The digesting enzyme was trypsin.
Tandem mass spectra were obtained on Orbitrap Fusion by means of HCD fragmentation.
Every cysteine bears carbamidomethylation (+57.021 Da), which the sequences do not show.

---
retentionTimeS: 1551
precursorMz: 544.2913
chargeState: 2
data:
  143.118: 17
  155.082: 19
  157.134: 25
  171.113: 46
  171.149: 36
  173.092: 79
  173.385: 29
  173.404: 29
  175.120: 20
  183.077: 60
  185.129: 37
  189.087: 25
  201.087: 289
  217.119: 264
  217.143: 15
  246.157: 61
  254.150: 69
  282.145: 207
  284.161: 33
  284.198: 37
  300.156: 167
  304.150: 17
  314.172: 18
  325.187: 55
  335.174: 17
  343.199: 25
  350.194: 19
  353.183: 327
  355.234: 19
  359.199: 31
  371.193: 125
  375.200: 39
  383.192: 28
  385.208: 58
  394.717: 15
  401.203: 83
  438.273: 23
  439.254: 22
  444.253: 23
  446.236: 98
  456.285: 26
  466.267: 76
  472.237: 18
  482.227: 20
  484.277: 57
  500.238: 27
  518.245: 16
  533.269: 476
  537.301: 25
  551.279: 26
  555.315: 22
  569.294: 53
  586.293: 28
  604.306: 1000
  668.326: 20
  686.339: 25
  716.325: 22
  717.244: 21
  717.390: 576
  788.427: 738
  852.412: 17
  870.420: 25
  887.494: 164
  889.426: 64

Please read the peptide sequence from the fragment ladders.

Converting the precursor at m/z 544.2913 (2+) to neutral mass gives 1086.568 Da.

y ladder, starting at 19.018 for water plus a proton, read from the C-terminus:
y1 175.120: +156.102 = R
y2 246.157: +71.037 = A
y3 375.200: +129.043 = E
y4 446.236: +71.036 = A
y5 533.269: +87.033 = S
y6 604.306: +71.037 = A
y7 717.390: +113.084 = L/I
y8 788.427: +71.037 = A
y9 887.494: +99.067 = V
Subtract the last y ion from the whole peptide (MH+): 200.08 = a gap that may be A + E (this step gives no order)

b series, read from the N-terminus, beginning at a proton (1.007):
b2 201.087: +200.080 = a gap that may be A + E (this step gives no order)
b3 300.156: +99.069 = V
b4 371.193: +71.037 = A
b5 484.277: +113.084 = L/I
b6 555.315: +71.038 = A

Result: {200.080}VALASAEAR, incomplete where a mass is shown. Read L as L or I.

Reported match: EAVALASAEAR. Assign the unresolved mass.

EA weighs 200.080, for the gap of 200.080.
Whole peptide: calculated 1086.567 Da, measured 1086.568.

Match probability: 0.99
Annotation: 143.118 -> internal AV-CO | 157.134 -> internal AL-CO | 171.113 -> internal AV | 173.092 -> a2 | 175.120 -> y1 | 183.077 -> b2-H2O | 185.129 -> internal AL | 201.087 -> b2 | 246.157 -> y2 | 282.145 -> b3-H2O | 284.198 -> internal VAL | 300.156 -> b3 | 343.199 -> a4 | 350.194 -> y7-H2O^2+ | 353.183 -> b4-H2O | 355.234 -> internal AVAL | 359.199 -> y7^2+ | 371.193 -> b4 | 375.200 -> y3 | 394.717 -> y8^2+ | 444.253 -> y9^2+ | 446.236 -> y4 | 456.285 -> a5 | 466.267 -> b5-H2O | 484.277 -> b5 | 533.269 -> y5 | 537.301 -> b6-H2O | 555.315 -> b6 | 586.293 -> y6-H2O | 604.306 -> y6 | 717.390 -> y7 | 788.427 -> y8 | 887.494 -> y9